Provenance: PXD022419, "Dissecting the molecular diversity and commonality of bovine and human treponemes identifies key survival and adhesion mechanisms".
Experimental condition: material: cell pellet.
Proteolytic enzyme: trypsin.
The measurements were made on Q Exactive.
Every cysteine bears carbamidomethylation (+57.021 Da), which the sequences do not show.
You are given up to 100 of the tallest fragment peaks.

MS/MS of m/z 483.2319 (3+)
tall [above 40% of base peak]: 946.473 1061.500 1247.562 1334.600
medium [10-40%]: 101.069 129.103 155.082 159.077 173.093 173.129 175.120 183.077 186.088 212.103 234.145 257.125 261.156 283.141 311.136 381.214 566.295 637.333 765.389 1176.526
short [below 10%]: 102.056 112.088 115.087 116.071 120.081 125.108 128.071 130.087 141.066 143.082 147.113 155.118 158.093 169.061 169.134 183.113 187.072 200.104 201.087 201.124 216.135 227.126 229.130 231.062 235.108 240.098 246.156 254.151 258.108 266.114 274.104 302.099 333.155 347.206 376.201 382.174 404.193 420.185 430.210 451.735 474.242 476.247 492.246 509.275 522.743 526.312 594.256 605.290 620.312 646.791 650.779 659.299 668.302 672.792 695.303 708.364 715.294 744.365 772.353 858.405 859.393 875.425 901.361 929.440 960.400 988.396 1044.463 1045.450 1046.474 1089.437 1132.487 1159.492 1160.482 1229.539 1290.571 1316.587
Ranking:
1) LSADDANREETAR: 99%
Modified residues: none
Chemical formula: C56H94N20O25
Mass error: +2.7 ppm
Cleavages seen: 10 of 12
Protein match: Glutamyl-tRNA(Gln) amidotransferase subunit C (gatC, A0A0B7GSW9)
Neutral mass: 1446.674 Da
Order taken from the database: A6-R8
What each peak is:
imm(E)	102.056
imm(R-NH3)	112.088
internal-SA-H2O	141.066
internal-TA-H2O	155.082
y1-NH3	158.093
internal-SA	159.077
internal-TA	173.093
a2	173.129
y1	175.120
b2-H2O	183.113
internal-AN	186.088
internal-AD	187.072
b2	201.124
y2-NH3	229.130
internal-DD	231.062
y2	246.156
b3-H2O	254.151
internal-SAD	274.104
internal-ADD	302.099
y3	347.206
y4	476.247
y9-NH3^2	522.743
y5	605.290
y6-NH3	744.365
y7-NH3	858.405
y8-NH3	929.440
y8	946.473
y9	1061.500
y10-NH3	1159.492
y10	1176.526
y11	1247.562
y12-H2O	1316.587
y12	1334.600